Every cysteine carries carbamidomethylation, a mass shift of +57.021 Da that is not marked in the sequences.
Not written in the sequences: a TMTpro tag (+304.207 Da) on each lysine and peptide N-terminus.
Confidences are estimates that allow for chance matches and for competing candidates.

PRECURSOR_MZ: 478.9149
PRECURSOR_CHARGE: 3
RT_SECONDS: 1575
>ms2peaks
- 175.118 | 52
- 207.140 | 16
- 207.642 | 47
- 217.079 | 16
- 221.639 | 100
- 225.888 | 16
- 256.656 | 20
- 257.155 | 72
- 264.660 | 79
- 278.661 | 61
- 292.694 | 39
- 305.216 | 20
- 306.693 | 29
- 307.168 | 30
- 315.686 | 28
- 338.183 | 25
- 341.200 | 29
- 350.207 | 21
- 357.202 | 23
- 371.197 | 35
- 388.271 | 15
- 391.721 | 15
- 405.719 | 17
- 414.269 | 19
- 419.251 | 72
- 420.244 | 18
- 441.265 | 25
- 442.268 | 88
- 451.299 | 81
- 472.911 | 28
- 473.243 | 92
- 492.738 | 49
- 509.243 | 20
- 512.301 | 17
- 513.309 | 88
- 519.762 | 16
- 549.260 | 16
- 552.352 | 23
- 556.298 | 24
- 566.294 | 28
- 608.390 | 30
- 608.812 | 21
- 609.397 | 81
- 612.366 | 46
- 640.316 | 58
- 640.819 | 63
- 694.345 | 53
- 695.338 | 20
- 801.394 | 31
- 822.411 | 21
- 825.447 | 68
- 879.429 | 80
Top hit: GGHGQQDLYR
Posterior probability: 0.99
PTMs: only the fixed ones; Elemental formula: C55[13C]7H96N18[15N]2O19; Theoretical neutral mass: 1433.7336 Da; Error: -7.5 ppm; Bond coverage: 8 of 9; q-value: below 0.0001; Precursor neutral mass: 1433.723 Da
Assigned peaks: y1 (175.118); b3++ (278.661); intact tag (305.216); b4++ (307.168); y2 (338.183); b5++ (371.197); b2 (419.251); precursor-H2O+++ (472.911); precursor-NH3+++ (473.243); b7++ (492.738); y4-NH3 (549.260); y4 (566.294); y5 (694.345); y6 (822.411); y7 (879.429)

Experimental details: Species in the dataset: Homo sapiens and Bos taurus. Recorded for this sample: strain: Expi293; material: cell line tryptic peptides; treatment: Tris quench. Digest: trypsin. The instrument in this experiment was Orbitrap Ascend; ions were fragmented by HCD.